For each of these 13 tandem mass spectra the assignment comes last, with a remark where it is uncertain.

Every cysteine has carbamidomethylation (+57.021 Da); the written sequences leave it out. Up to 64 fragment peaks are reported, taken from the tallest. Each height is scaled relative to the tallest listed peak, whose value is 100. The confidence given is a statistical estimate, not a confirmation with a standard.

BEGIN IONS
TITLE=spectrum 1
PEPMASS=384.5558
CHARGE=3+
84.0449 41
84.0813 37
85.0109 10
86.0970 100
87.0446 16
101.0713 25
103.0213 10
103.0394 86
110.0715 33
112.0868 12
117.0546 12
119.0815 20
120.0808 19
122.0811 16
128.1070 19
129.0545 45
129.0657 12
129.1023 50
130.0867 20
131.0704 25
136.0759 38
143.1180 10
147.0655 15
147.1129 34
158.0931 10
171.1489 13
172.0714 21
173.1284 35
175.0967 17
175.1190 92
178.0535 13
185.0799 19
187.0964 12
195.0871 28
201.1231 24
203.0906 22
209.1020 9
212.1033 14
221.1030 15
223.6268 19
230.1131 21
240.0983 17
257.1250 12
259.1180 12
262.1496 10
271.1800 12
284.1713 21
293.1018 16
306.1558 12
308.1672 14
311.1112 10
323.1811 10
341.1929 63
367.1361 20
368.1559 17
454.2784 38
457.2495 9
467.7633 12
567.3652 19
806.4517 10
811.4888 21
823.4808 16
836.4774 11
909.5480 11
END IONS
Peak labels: 84.04 is imm Q-NH3 | 84.08 is imm K-NH3 | 86.10 is imm L/I | 101.07 is imm Q | 110.07 is imm H | 129.10 is y_1-H2O | 130.09 is y_1-NH3 | 147.11 is y_1 | 173.13 is a_2 | 201.12 is b_2 | 284.17 is y_2 | 323.18 is y_3-H2O | 341.19 is y_3 | 454.28 is y_4 | 457.25 is b_4 | 467.76 is y_8-NH3 2+ | 567.37 is y_5 | 806.45 is y_7-NH3 | 823.48 is y_7
Peptide: VTQQQLIGHK
How sure: 99%
Other possibilities: none in contention
PTMs: none
Molecular formula: C50H86N16O15
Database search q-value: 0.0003
Source protein: Ribosome biogenesis protein YTM1 (YTM1, Q12024)
Precursor neutral mass: 1150.646 Da

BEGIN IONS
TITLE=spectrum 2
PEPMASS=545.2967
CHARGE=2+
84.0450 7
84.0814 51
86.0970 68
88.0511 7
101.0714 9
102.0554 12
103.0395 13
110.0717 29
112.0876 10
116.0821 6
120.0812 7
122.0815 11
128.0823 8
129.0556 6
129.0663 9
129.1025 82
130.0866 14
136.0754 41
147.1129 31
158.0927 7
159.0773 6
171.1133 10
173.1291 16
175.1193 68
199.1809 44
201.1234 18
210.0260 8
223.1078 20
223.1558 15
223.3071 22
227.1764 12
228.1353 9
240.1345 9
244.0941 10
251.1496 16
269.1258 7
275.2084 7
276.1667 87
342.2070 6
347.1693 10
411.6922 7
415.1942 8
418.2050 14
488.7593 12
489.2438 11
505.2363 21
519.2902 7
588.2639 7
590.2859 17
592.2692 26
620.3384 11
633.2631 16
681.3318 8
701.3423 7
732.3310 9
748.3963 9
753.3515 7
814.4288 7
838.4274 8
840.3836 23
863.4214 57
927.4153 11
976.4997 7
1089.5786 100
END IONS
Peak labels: 84.05 is imm Q-NH3 | 84.08 is imm K-NH3 | 86.10 is imm L/I | 101.07 is imm Q | 112.09 is imm R-NH3 | 158.09 is y_1-NH3 | 175.12 is y_1 | 199.18 is a_2 | 227.18 is b_2 | 276.17 is y_2 | 342.21 is b_3 | 488.76 is y_8 2+ | 519.29 is y_4 | 620.34 is y_5 | 748.40 is y_6 | 814.43 is b_7 | 863.42 is y_7 | 976.50 is y_8
Peptide: LLDQTKDTR
How sure: 99%
Other possibilities: none in contention
PTMs: none
Molecular formula: C45H80N14O17
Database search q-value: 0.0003
Precursor neutral mass: 1088.579 Da

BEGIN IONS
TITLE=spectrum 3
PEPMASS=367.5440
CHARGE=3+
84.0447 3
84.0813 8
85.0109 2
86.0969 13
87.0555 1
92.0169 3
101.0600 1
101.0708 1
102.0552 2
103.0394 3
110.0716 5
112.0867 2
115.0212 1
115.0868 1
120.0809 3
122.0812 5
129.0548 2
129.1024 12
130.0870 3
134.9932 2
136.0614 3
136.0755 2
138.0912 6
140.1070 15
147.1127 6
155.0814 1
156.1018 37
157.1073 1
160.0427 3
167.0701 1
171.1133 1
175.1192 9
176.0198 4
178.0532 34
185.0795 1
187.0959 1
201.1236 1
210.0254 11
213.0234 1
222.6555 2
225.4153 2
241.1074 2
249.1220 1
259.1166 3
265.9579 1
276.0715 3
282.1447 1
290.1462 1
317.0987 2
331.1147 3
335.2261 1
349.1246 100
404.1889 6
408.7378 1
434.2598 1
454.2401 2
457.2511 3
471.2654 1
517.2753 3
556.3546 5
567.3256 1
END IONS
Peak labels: 84.04 is imm E-H2O | 84.08 is imm K-NH3 | 86.10 is imm L/I | 87.06 is imm N | 102.06 is imm E | 112.09 is imm R-NH3 | 157.11 is y_1-H2O | 175.12 is y_1 | 290.15 is y_2 | 404.19 is y_3 | 454.24 is b_4-NH3 | 471.27 is b_4 | 517.28 is y_4 | 567.33 is b_5-NH3
Peptide: KRGEILNDR
How sure: 90%
Other possibilities: none in contention
PTMs: none
Molecular formula: C45H81N17O15
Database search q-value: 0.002
Source protein: Elongator complex protein 4 (ELP4, Q02884)
Precursor neutral mass: 1099.610 Da

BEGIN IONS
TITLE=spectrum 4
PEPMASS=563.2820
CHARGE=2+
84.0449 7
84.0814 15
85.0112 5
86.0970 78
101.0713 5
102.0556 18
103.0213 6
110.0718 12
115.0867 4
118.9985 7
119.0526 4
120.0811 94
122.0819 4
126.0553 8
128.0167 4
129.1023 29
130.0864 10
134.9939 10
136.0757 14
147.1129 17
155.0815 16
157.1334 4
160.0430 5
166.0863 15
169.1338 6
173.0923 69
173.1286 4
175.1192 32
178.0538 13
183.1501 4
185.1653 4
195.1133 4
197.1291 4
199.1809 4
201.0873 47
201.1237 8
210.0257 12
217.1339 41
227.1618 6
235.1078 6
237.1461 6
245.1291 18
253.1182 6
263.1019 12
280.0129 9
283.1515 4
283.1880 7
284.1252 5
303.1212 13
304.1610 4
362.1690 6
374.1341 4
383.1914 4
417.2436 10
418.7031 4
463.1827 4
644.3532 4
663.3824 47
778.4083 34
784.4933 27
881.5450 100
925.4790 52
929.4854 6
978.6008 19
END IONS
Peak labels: 84.04 is imm E-H2O | 86.10 is imm L/I | 102.06 is imm E | 120.08 is imm F | 173.09 is a_2 | 175.12 is y_1 | 201.09 is b_2 | 235.11 is FD-CO internal | 263.10 is FD internal | 304.16 is y_2 | 362.17 is FDV internal | 417.24 is y_3 | 463.18 is b_4 | 663.38 is y_5 | 778.41 is y_6 | 925.48 is y_7
Peptide: AEFDVFLER
How sure: 99%
Other possibilities: none in contention
PTMs: none
Molecular formula: C52H76N12O16
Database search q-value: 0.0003
Source protein: Exocyst complex component SEC6 (SEC6, P32844)
Precursor neutral mass: 1124.549 Da

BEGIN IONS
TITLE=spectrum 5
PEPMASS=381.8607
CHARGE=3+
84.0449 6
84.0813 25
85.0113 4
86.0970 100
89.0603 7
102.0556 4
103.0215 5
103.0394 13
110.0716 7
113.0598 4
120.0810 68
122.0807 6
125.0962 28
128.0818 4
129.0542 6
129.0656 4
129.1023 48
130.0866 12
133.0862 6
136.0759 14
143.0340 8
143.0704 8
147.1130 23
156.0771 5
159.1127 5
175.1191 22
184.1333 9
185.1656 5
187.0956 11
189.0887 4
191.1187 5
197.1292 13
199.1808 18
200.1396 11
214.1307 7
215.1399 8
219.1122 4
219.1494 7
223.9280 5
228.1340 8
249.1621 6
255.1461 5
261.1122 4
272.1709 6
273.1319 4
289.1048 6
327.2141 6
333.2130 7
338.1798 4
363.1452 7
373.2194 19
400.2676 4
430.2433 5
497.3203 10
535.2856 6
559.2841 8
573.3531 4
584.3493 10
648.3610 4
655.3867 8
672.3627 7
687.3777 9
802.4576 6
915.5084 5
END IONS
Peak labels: 84.04 is imm E-H2O | 84.08 is imm K-NH3 | 102.06 is imm E | 120.08 is imm F | 129.10 is y_1-H2O | 130.09 is y_1-NH3 | 147.11 is y_1 | 189.09 is a_2 | 333.21 is y_3
Peptide: SEKGDFFSVK
How sure: 60%
Other possibilities: other, 40%
Precursor neutral mass: 1142.560 Da

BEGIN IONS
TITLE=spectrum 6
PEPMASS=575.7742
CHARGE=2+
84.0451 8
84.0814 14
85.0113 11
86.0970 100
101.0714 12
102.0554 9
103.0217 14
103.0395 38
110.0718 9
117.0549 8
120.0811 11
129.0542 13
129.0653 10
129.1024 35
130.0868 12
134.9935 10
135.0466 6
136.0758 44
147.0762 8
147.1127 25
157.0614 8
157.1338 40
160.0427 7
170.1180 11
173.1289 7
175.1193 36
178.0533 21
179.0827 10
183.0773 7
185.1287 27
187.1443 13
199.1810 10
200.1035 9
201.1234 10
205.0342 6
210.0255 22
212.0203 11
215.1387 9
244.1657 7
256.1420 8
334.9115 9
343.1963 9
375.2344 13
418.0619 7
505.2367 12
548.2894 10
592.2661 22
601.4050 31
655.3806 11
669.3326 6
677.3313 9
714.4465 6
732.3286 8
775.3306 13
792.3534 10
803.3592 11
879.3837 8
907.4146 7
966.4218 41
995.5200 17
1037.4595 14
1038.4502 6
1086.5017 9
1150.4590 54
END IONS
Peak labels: 84.05 is imm E-H2O | 86.10 is imm L/I | 102.06 is imm E | 157.13 is a_2 | 175.12 is y_1 | 185.13 is b_2 | 244.17 is a_3 | 548.29 is y_4 | 677.33 is y_5 | 775.33 is y_6-NH3 | 792.35 is y_6 | 879.38 is y_7 | 966.42 is y_8 | 1037.46 is y_9
Peptide: IASSDELMER
How sure: 99%
Other possibilities: none in contention
PTMs: none
Molecular formula: C46H79N13O19S
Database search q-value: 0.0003
Source protein: Ribosome assembly protein 1 (RIA1, P53893)
Precursor neutral mass: 1149.534 Da

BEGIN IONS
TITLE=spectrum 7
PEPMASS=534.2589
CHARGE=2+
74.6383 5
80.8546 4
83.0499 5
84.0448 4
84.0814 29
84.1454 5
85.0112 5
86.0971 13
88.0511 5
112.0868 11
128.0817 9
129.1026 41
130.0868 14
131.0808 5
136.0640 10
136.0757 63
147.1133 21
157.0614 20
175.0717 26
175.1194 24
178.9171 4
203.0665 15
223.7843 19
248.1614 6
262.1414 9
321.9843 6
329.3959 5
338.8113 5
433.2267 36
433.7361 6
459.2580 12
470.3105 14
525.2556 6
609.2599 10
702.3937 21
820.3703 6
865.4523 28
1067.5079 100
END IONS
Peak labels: 84.08 is imm K-NH3 | 112.09 is imm R-NH3 | 129.10 is y_1-H2O | 130.09 is y_1-NH3 | 136.08 is imm Y | 147.11 is y_1 | 175.07 is a_2 | 203.07 is b_2 | 248.16 is y_2 | 433.23 is y_7 2+ | 459.26 is y_4 | 525.26 is precursor-H2O 2+ | 609.26 is b_5 | 702.39 is y_6 | 820.37 is b_7 | 865.45 is y_7 | 1067.51 is precursor
Peptide: SDYSRPNTK
How sure: 99%
Other possibilities: none in contention
PTMs: none
Molecular formula: C44H70N14O17
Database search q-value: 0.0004
Source protein: Ribosome assembly factor MRT4 (MRT4, P33201)
Precursor neutral mass: 1066.503 Da

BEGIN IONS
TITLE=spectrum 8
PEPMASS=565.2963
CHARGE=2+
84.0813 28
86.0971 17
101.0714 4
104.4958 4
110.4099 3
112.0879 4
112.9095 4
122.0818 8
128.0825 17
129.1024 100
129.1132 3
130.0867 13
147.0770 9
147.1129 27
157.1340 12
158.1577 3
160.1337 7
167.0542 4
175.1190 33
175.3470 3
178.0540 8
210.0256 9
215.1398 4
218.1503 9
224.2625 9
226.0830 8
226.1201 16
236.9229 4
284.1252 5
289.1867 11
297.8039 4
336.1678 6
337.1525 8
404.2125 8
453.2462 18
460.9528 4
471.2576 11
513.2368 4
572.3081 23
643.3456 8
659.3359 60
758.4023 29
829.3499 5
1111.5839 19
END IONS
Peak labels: 84.08 is imm K-NH3 | 129.10 is y_1-H2O | 130.09 is y_1-NH3 | 147.11 is y_1 | 218.15 is y_2 | 226.08 is b_2-H2O | 284.13 is PAD internal | 289.19 is y_3 | 404.21 is y_4 | 453.25 is b_4-H2O | 471.26 is b_4 | 572.31 is y_6 | 659.34 is y_7 | 758.40 is y_8
Peptide: ENKVSPADAAK
How sure: 99%
Other possibilities: none in contention
PTMs: none
Molecular formula: C47H80N14O18
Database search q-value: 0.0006
Source protein: Small ribosomal subunit protein eS26A (RPS26A, P39938)
Precursor neutral mass: 1128.578 Da

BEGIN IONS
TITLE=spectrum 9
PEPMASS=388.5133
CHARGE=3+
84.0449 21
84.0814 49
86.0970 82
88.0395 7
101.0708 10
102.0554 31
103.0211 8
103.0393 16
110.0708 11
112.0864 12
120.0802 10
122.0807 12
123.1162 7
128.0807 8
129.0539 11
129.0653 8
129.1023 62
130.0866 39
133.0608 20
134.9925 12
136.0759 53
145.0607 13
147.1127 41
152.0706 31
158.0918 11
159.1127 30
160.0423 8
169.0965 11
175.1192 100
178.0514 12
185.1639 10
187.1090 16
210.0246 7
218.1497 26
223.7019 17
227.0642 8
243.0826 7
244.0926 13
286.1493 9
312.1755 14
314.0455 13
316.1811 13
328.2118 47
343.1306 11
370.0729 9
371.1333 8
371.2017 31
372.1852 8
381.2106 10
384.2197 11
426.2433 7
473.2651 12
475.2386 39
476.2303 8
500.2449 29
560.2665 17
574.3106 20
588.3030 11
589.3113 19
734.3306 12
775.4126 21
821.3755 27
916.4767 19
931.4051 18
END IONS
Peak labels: 84.04 is imm Q-NH3 | 88.04 is imm D | 101.07 is imm Q | 110.07 is imm H | 112.09 is imm R-NH3 | 136.08 is imm Y | 158.09 is y_1-NH3 | 175.12 is y_1 | 187.11 is a_2 | 312.18 is y_2 | 475.24 is y_3 | 574.31 is y_4 | 734.33 is y_5 | 821.38 is y_6 | 931.41 is y_7-H2O
Peptide: VDQSCVYHR
How sure: 99%
Other possibilities: none in contention
PTMs: only the fixed ones
Molecular formula: C48H74N16O16S
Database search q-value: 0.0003
Source protein: Glycerol-3-phosphate O-acyltransferase 1 (SCT1, P32784)
Precursor neutral mass: 1162.518 Da

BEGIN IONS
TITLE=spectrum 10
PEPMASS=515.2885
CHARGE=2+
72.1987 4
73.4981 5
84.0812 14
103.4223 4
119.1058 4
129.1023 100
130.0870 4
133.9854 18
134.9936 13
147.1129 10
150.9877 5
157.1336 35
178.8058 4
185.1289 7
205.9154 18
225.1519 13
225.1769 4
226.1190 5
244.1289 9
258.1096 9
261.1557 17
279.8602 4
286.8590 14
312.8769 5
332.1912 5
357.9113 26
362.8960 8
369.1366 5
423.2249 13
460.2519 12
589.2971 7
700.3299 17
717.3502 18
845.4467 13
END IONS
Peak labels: 84.08 is imm K-NH3 | 129.10 is y_1-H2O | 130.09 is y_1-NH3 | 147.11 is y_1 | 157.13 is a_2 | 185.13 is b_2 | 244.13 is y_2-NH3 | 258.11 is EGA internal | 261.16 is y_2 | 332.19 is y_3 | 423.22 is y_8 2+ | 460.25 is y_5 | 589.30 is y_6 | 700.33 is y_7-NH3 | 717.35 is y_7 | 845.45 is y_8
Peptide: ALKQEGAANK
How sure: 99%
Other possibilities: none in contention
PTMs: none
Molecular formula: C43H76N14O15
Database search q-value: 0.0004
Source protein: Large ribosomal subunit protein eL18B (RPL18B, P0CX50)
Precursor neutral mass: 1028.562 Da

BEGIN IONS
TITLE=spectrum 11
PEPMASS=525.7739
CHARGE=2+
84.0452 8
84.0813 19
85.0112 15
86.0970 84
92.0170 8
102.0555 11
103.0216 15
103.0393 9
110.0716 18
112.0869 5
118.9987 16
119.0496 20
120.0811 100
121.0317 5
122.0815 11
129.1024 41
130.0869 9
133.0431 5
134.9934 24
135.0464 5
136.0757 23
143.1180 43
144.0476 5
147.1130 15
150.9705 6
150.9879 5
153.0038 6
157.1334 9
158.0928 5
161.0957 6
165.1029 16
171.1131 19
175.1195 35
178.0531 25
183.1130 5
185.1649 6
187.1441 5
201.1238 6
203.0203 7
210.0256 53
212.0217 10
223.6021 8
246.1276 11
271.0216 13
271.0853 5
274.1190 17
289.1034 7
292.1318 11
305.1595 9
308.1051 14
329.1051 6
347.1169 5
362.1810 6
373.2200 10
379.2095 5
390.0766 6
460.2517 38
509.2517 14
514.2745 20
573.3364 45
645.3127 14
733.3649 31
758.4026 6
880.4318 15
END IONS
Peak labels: 86.10 is imm L/I | 112.09 is imm R-NH3 | 120.08 is imm F | 133.04 is imm C(cam) | 143.12 is a_2 | 158.09 is y_1-NH3 | 171.11 is b_2 | 175.12 is y_1 | 183.11 is IS-H2O internal | 201.12 is IS internal | 308.11 is FC internal | 373.22 is y_3 | 460.25 is y_4 | 573.34 is y_5 | 733.36 is y_6 | 880.43 is y_7
Peptide: GIFCISPTR
How sure: 99%
Other possibilities: none in contention
PTMs: only the fixed ones
Molecular formula: C46H75N13O13S
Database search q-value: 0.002
Source protein: Vacuolar cation-transporting ATPase YPK9 (YPK9, Q12697)
Precursor neutral mass: 1049.533 Da

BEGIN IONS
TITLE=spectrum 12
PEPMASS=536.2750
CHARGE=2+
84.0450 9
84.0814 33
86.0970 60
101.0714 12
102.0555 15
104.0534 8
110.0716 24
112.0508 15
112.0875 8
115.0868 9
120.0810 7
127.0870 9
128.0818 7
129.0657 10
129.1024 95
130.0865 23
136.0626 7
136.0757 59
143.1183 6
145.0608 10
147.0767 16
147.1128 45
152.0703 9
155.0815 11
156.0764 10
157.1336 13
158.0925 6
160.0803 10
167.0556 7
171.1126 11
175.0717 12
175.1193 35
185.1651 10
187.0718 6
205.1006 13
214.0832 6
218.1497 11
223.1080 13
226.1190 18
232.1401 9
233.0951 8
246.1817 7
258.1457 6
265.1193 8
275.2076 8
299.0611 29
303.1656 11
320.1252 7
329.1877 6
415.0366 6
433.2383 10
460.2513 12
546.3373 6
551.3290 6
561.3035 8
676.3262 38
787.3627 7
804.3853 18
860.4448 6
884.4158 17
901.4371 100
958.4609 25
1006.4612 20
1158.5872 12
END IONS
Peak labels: 84.05 is imm Q-NH3 | 84.08 is imm K-NH3 | 86.10 is imm L/I | 101.07 is imm Q | 129.10 is y_1-H2O | 130.09 is y_1-NH3 | 143.12 is a_2 | 147.11 is y_1 | 171.11 is b_2 | 218.15 is y_2 | 433.24 is y_4 | 561.30 is y_5 | 676.33 is y_6 | 787.36 is y_7-NH3 | 804.39 is y_7 | 884.42 is y_8-NH3 | 901.44 is y_8 | 958.46 is y_9
Peptide: LGPQDQSQAK
How sure: 99%
Other possibilities: none in contention
PTMs: none
Molecular formula: C44H74N14O17
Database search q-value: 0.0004
Source protein: Altered inheritance of mitochondria protein 21 (AIM21, P40563)
Precursor neutral mass: 1070.535 Da

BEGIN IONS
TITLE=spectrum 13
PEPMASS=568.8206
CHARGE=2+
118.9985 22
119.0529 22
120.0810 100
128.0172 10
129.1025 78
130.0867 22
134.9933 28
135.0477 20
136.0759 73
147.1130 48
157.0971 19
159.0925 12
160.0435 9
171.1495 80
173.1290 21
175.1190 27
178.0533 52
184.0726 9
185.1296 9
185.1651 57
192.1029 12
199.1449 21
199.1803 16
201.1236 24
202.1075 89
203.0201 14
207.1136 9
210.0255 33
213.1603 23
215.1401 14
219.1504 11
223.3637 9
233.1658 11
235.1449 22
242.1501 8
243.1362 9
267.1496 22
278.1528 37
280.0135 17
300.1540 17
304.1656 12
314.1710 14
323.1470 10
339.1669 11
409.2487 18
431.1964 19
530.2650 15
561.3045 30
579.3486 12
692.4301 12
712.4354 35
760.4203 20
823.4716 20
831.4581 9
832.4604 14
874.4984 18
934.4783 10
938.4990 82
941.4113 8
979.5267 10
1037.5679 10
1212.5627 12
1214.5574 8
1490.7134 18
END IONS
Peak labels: 129.10 is y_1-H2O | 130.09 is y_1-NH3 | 136.08 is imm Y | 147.11 is y_1 | 171.15 is a_2 | 199.14 is b_2 | 314.17 is b_3 | 409.25 is y_3 | 431.20 is DMLA internal | 579.35 is y_5 | 692.43 is y_6 | 823.47 is y_7 | 938.50 is y_8 | 1037.57 is y_9
Peptide: VVDMLAVYVK
How sure: 99%
Other possibilities: none in contention
PTMs: none
Molecular formula: C53H89N11O14S
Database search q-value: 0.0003
Source protein: rDNA transcriptional regulator POL5 (POL5, P39985)
Precursor neutral mass: 1135.627 Da

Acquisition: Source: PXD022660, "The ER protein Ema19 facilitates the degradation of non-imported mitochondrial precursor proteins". Species in the dataset: Chlamydomonas reinhardtii and Saccharomyces cerevisiae. Yeast grown in full glucose medium, glass-bead lysis, GFP-Trap pull-down, on-bead trypsin digest, C18 stage tips; 30 cm C18 column, 90 min gradient, Q Exactive HF, data-dependent top15 HCD. Digested with trypsin. The peptides were measured on Q Exactive HF. Fragment peaks have been charge-reduced to 1+ wherever their charge could be determined.